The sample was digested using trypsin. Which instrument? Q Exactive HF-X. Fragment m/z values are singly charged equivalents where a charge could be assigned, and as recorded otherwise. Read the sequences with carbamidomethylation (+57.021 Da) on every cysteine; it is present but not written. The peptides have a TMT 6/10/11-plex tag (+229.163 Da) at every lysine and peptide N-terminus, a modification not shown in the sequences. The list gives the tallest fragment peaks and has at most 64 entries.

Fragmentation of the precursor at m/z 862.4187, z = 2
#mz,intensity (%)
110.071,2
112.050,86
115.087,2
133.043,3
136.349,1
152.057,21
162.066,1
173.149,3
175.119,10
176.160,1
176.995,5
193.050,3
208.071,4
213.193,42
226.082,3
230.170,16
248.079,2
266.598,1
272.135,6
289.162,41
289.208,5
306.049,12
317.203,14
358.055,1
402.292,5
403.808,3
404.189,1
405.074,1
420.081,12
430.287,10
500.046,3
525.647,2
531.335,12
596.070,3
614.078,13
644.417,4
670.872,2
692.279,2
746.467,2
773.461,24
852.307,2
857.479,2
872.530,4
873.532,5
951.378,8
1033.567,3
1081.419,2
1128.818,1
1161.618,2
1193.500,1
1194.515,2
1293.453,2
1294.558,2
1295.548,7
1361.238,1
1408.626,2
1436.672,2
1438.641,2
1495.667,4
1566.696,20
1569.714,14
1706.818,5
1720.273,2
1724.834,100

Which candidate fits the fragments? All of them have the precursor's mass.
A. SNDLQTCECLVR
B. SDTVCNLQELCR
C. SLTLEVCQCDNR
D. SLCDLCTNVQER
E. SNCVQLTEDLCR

SLTLEVCQCDNR, labeled C.

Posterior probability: 99%
Peak assignments: 133.04 imm(C(cam)) | 175.12 y1 | 230.17 whole tag | 272.14 y2-17 | 289.16 y2 | 289.21 a1 | 317.20 b1 | 402.29 a2 | 404.19 y3 | 430.29 b2 | 531.34 b3 | 644.42 b4 | 692.28 y5 | 773.46 b5 | 852.31 y6 | 872.53 b6 | 951.38 y7 | 1193.50 y9 | 1294.56 y10